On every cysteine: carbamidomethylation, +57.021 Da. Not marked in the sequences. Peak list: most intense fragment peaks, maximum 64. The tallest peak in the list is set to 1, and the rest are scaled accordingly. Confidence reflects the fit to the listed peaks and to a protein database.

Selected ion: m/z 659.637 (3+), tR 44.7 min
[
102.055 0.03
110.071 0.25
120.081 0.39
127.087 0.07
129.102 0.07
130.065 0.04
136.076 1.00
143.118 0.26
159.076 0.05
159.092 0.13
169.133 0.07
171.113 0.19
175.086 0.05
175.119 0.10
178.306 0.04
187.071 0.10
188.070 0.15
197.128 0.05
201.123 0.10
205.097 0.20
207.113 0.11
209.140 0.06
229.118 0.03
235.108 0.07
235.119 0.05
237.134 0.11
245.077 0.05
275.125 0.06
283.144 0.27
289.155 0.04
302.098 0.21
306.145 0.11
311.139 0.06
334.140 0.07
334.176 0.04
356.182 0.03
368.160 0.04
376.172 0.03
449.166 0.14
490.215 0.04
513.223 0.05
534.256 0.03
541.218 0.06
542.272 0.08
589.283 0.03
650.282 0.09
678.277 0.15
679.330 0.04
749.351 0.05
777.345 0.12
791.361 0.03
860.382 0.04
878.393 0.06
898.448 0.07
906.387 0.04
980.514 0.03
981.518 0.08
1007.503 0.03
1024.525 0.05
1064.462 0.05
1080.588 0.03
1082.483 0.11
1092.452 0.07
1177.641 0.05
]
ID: VAYFGEDIGMNTHHVTW (probable)
Matched intensity: 70%; Bonds covered: 7 of 16; Observed mass: 1975.889 Da; Termini: one end was not made by the enzyme; Order not shown by the fragments: V1-A2, F4-I8, G9-T12, H14-V15
Assigned peaks:
102.055	Imm-E
110.071	Imm-H
120.081	Imm-F
136.076	Imm-Y
143.118	a2
159.076	int. GE-CO
159.092	Imm-W
171.113	b2
187.071	int. GE
201.123	int. VT
205.097	y1
207.113	int. AY-CO
209.140	int. HV-CO
229.118	int. DI
235.108	int. AY
237.134	int. HV
245.077	int. ED
275.125	int. HH
283.144	int. YF-CO
302.098	int. GED
306.145	y2
311.139	int. YF
334.140	int. FGE
334.176	b3
368.160	int. YFG
376.172	int. THH
449.166	int. FGED
490.215	int. NTHH
542.272	y4
589.283	y10-H2O++
679.330	y5
878.393	b16-NH3++
1082.483	y9

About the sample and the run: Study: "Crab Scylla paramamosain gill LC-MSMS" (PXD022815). Organism of origin: Scylla paramamosain. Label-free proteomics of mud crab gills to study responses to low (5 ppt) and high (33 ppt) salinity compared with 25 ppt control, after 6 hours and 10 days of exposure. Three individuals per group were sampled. Cleavage enzyme: trypsin. How were the spectra acquired? On Orbitrap Fusion Lumos, using HCD.